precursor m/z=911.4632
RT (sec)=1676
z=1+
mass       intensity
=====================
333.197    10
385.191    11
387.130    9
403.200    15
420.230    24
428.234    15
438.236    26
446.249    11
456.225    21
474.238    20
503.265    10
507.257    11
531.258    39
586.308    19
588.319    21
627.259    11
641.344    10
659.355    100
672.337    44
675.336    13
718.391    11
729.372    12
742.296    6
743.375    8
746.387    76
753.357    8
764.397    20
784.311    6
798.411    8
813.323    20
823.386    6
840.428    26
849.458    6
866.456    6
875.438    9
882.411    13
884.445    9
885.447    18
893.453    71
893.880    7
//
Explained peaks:
333.197 int(FGK)
403.200 int(PASF)
420.230 y4-18
438.236 y4
456.225 b5-18
474.238 b5
503.265 a6
531.258 b6
588.319 int(PASFGK)
641.344 b7-18
659.355 b7
672.337 y6
718.391 a8
743.375 y7
746.387 b8
840.428 y8
893.453 prec-18
Proposed peptide: APASFGKSF, 99%
Mods: none; Elemental formula: C43H62N10O12; Calculated monoisotopic mass: 910.4549 Da; Source protein: Multivesicular body subunit 12A (MVB12A, Q96EY5); Protein positions: 38-46; Protein's organism: Homo sapiens; Measured neutral mass: 910.456 Da; Stretches of unproven order: S4-F5

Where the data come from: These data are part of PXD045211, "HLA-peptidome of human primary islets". The material is from Homo sapiens. Experimental condition: material: pancreatic islets; clinical group: non-diabetic donor; treatment: none (untreated); extract: HLA class I-bound peptides (W6/32 immunoprecipitation). No protease step here; the peptides were measured undigested. The spectra were recorded on timsTOF SCP.